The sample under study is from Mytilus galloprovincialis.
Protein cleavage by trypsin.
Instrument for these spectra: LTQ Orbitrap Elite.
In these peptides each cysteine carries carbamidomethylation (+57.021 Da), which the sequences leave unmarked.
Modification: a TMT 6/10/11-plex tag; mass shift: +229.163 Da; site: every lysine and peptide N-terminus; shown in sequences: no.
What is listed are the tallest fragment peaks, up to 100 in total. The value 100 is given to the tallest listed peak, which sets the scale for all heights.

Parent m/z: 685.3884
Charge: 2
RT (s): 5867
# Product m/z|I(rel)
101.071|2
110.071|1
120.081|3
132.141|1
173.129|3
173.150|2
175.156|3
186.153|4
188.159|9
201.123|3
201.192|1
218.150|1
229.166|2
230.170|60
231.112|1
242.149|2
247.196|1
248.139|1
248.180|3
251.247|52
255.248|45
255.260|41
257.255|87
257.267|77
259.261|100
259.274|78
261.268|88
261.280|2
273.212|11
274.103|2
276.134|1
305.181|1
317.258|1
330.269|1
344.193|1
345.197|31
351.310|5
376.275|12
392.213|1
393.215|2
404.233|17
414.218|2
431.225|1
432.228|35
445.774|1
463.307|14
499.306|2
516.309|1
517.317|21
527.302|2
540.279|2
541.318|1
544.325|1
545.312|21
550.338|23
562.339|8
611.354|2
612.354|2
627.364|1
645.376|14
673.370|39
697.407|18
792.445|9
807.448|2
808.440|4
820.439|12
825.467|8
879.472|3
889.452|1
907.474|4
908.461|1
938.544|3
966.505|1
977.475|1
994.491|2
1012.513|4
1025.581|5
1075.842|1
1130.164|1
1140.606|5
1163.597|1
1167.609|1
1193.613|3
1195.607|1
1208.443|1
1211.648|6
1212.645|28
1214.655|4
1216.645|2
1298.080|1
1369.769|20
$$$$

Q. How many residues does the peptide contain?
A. Peptide length = 8 residues.

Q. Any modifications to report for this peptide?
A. No modifications to list.

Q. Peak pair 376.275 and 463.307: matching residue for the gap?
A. It works out to 87.032, which fits serine (S) (residue mass 87.032).

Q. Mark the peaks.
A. {"376.275": "y1", "463.307": "y2", "550.338": "y3", "697.407": "y4", "825.467": "y5", "938.544": "y6", "1025.581": "y7", "345.197": "b1", "432.228": "b2", "545.312": "b3", "673.370": "b4", "820.439": "b5", "907.474": "b6", "807.448": "y5-H2O", "808.440": "y5-NH3", "414.218": "b2-H2O", "527.302": "b3-H2O", "889.452": "b6-H2O", "977.475": "b7-NH3", "404.233": "a2", "517.317": "a3", "645.376": "a4", "792.445": "a5", "879.472": "a6", "1369.769": "precursor", "101.071": "Q immonium", "120.081": "F immonium", "230.170": "cleaved tag"}

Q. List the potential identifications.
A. DSLQFSSK
ID confidence: near certain

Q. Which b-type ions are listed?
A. b1, b2, b3, b4, b5 and b6.

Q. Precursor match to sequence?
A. Calculation gives m/z 685.3900, hence an error of -2.4 ppm.

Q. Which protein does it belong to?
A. Vitellogenin domain-containing protein (MGAL_10B068583, A0A8B6DJL7), residues 1146 to 1153.